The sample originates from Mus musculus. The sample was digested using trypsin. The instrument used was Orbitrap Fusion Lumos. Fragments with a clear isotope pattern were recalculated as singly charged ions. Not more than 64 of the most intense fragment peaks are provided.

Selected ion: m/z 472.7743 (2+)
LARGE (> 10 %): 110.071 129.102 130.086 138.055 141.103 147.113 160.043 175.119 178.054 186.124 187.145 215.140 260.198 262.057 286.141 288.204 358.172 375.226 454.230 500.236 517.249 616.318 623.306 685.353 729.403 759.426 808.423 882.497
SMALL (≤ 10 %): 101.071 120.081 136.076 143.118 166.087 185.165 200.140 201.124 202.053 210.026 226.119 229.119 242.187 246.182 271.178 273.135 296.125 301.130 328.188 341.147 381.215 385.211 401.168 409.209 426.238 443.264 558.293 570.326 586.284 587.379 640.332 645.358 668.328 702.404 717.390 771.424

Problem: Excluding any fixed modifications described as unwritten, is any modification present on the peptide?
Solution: Yes. Mods: carbamidomethylation on the N-terminus.

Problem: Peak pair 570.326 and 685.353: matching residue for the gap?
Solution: They sit 115.027 apart, and that matches aspartate (D) (residue mass 115.027).

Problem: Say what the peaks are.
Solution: 147.113 -> y1; 260.198 -> y2; 375.226 -> y3; 587.379 -> y5; 702.404 -> y6; 759.426 -> y7; 186.124 -> b1; 358.172 -> b3; 570.326 -> b5; 685.353 -> b6; 129.102 -> y1-H2O; 130.086 -> y1-NH3; 242.187 -> y2-H2O; 226.119 -> b2-NH3; 341.147 -> b3-NH3; 454.230 -> b4-NH3; 668.328 -> b6-NH3; 286.141 -> int(GDI); 328.188 -> int(DIV); 385.211 -> int(GDIV)

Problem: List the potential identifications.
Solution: (+57.02)-KGDIVDIK
Probability: 90%

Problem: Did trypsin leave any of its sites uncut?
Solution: 1; cleavage was missed after K1.

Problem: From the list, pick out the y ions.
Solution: y1, y2, y3, y5, y6 and y7.

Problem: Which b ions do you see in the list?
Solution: b1, b3, b5 and b6.